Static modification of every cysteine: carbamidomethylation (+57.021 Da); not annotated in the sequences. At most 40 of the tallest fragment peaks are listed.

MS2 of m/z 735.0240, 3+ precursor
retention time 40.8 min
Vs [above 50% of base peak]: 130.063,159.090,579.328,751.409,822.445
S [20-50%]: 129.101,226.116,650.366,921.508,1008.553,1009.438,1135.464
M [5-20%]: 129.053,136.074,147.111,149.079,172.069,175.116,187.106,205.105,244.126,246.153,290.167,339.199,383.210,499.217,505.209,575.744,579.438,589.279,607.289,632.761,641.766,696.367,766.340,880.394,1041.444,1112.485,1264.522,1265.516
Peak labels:
y1	175.116
y2	246.153
y3	383.210
y5	579.328
y5++	290.167
y6	650.366
y7	751.409
y8	822.445
y9	921.508
y10	1008.553
b2	172.069
b7	766.340
b9++	505.209
b11++	641.766
b11-H2O	1264.522
b11-NH3	1265.516
b11-H2O++	632.761
internal-SV	187.106
internal-ATA-H2O	226.116
internal-ATA	244.126
imm. W	159.090
Likeliest peptide: GNLSHQENEWSVATAPVHAR
Match confidence: almost certain, 99%
Other contenders: none in contention
Molecular formula: C94H143N31O31
Intensity explained: 64%
Bond coverage: 12 of 19
Species: Arabidopsis thaliana

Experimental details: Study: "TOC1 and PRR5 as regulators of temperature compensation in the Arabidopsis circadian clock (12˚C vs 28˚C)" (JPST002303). Biological source: Arabidopsis thaliana. The peptides come from proteins digested with trypsin. The instrument in this experiment was Orbitrap Exploris 480; ions were fragmented by HCD.